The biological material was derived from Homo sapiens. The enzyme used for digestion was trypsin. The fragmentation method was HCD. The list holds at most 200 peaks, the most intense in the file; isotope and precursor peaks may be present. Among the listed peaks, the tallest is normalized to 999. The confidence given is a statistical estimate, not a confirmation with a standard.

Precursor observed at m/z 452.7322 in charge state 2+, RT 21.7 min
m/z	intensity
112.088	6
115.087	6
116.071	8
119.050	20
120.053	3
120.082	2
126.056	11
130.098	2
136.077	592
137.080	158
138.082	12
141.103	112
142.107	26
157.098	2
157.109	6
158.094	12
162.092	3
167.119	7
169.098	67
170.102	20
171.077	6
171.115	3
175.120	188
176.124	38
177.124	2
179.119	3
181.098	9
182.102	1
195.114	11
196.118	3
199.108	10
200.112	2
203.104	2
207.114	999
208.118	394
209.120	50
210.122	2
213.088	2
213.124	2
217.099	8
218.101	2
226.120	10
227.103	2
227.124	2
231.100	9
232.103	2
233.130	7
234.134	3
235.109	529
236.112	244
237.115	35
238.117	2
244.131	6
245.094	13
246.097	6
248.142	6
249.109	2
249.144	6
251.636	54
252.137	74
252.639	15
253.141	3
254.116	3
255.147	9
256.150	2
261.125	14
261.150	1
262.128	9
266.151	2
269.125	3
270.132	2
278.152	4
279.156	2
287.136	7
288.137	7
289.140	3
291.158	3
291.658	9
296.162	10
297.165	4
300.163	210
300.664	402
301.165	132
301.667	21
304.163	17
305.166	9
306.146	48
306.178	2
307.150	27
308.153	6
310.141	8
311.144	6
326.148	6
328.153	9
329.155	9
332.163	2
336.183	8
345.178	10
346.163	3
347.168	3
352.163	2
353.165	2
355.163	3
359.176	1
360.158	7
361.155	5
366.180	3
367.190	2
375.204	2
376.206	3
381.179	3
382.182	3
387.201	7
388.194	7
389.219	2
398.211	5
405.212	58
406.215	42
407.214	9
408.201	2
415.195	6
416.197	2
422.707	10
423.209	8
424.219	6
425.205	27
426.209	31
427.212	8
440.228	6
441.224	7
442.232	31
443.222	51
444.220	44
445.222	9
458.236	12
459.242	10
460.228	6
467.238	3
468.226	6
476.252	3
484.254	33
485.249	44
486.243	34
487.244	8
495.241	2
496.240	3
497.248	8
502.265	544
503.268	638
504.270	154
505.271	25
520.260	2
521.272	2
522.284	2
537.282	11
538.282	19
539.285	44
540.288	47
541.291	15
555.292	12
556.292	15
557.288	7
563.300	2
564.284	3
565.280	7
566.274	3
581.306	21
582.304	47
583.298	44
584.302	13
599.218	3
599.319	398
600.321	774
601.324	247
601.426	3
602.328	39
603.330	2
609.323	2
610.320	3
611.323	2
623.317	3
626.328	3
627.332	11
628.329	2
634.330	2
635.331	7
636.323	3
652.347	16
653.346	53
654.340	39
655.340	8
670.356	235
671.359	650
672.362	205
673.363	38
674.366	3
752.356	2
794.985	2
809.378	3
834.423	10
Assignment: AYAPPTER (99%)
Modifications: none
Elemental formula: C40H61N11O13
Mass error: +5.3 ppm
Precursor neutral mass: 903.450 Da
Fragment assignments:
| m/z | ion |
|---|---|
| 112.088 | Imm-R-NH3 |
| 136.077 | Imm-Y |
| 137.080 | Imm-Y 13C |
| 138.082 | Imm-Y 13C2 |
| 141.103 | int. AP-CO |
| 142.107 | int. AP-CO 13C |
| 157.109 | y1-H2O+ |
| 158.094 | y1-NH3+ |
| 167.119 | int. PP-CO |
| 169.098 | int. AP |
| 170.102 | int. AP 13C |
| 171.115 | int. PT-CO |
| 175.120 | y1+ |
| 176.124 | y1+ 13C |
| 181.098 | int. PT-H2O |
| 182.102 | int. PT-H2O 13C |
| 195.114 | int. PP |
| 196.118 | int. PP 13C |
| 199.108 | int. PT |
| 200.112 | int. PT 13C |
| 203.104 | int. TE-CO |
| 207.114 | a2+ |
| 213.088 | int. TE-H2O |
| 217.099 | b2-H2O+ |
| 218.101 | b2-H2O+ 13C |
| 231.100 | int. TE |
| 232.103 | int. TE 13C |
| 235.109 | b2+ |
| 251.636 | y4++ |
| 266.151 | int. APP |
| 278.152 | a3+ |
| 287.136 | y2-NH3+ |
| 288.137 | b3-H2O+ |
| 289.140 | b3-H2O+ 13C |
| 291.158 | y5-H2O++ |
| 296.162 | int. PPT |
| 297.165 | int. PPT 13C |
| 300.163 | y5++ |
| 304.163 | y2+ |
| 306.146 | b3+ |
| 310.141 | int. PTE-H2O |
| 328.153 | int. PTE |
| 332.163 | int. YAP |
| 387.201 | y3-H2O+ |
| 405.212 | y3+ |
| 425.205 | int. PPTE |
| 484.254 | y4-H2O+ |
| 502.265 | y4+ |
| 581.306 | y5-H2O+ |
| 599.319 | y5+ |
| 652.347 | y6-H2O+ |
| 670.356 | y6+ |